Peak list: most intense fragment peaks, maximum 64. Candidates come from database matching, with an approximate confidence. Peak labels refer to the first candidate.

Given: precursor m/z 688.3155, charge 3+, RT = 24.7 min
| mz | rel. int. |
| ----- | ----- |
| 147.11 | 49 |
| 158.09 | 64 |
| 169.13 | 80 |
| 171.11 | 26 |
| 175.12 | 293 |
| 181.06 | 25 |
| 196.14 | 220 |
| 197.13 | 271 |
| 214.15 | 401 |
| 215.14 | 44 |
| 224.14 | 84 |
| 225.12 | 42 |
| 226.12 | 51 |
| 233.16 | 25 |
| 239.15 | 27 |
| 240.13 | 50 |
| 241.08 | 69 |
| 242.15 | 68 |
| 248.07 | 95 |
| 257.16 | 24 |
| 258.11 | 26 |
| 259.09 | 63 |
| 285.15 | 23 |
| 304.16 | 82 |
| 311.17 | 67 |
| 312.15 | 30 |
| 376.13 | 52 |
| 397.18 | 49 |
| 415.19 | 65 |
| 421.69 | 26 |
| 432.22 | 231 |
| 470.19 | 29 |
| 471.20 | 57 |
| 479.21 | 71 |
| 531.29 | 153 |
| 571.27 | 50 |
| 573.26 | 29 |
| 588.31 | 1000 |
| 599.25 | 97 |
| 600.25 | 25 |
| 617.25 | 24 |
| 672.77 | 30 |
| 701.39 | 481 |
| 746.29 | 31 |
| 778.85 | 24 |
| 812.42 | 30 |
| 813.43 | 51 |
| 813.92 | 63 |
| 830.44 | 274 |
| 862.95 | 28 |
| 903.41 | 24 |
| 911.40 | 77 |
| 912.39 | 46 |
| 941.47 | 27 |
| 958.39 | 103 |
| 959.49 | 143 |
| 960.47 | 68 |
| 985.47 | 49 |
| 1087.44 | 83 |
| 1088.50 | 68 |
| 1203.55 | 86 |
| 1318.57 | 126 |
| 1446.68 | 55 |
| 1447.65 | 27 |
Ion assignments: y1 175.12, y2 304.16, y3 432.22, y4 531.29, y5 588.31, y6 701.39, y7 830.44, y8 959.49, y10 1203.55, y11 1318.57, y12 1446.68, y15²⁺ 911.40, b2 242.15, b10²⁺ 617.25, y1-NH3 158.09, y3-NH3 415.19, y7-H2O 812.42, y8-H2O 941.47, y13-H2O²⁺ 778.85, b2-H2O 224.14, b2-NH3 225.12, b3-H2O 311.17, b3-NH3 312.15, b4-H2O 471.20, b5-H2O 599.25, b5-NH3 600.25, b7-H2O²⁺ 421.69, b8-NH3 958.39, b8-H2O²⁺ 479.21, b9-NH3 1087.44, b11-H2O²⁺ 672.77, a2 214.15, internal-LG 171.11, internal-EE-H2O 241.08, internal-SC[+57.0215] 248.07, internal-QK 257.16, internal-QE 258.11, internal-EE 259.09, internal-GVQ 285.15, internal-SC[+57.0215]Q 376.13
Possible identities:
#1 QISC[+57.0215]QKDDEEELGVQER 99%
Calculated mass: 2061.9273 Da | Bond coverage: 12 of 16 | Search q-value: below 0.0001 | Residues whose order the peaks leave open: Q1-I2, S3-Q5, D8-E9

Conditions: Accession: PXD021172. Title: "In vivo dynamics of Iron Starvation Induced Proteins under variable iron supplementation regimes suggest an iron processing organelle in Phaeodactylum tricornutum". Species sampled: Phaeodactylum tricornutum. Recorded for this sample: material: cells. Protease for the digest: trypsin. The data come from Q Exactive Plus.